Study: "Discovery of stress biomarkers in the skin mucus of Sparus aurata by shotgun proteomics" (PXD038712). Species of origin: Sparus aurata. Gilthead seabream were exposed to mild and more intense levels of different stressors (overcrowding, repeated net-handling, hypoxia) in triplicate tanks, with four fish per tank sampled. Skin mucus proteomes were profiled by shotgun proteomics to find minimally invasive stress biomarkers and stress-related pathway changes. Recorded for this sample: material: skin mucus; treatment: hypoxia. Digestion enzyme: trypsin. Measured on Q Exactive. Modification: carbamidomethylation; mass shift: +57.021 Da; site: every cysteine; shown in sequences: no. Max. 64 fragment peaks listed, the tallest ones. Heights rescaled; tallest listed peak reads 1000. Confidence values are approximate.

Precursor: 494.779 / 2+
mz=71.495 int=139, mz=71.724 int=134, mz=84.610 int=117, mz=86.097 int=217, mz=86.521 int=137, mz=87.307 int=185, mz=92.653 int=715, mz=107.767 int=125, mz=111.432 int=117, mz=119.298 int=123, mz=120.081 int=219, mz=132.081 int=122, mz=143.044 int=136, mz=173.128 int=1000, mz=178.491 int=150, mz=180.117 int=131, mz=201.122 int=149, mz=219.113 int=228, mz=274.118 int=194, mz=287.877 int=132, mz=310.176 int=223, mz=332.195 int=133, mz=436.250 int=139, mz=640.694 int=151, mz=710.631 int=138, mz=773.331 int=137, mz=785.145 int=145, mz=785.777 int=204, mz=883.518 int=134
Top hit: AFYLALYK
Est. probability: 90%
Mods: none | Elemental formula: C51H73N9O11 | Calculated monoisotopic mass: 987.5430 Da | Backbone bonds with an ion: 2 of 7 | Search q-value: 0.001 | Source protein: Transcription factor 25 (basic helix-loop-helix) (TCF25, A0A671UXK5) | Location: 346-353 | Organism: Sparus aurata | Neutral mass: 987.543 Da
Fragment annotation: 86.097 is Imm-L/I | 120.081 is Imm-F | 219.113 is b2 | 310.176 is y2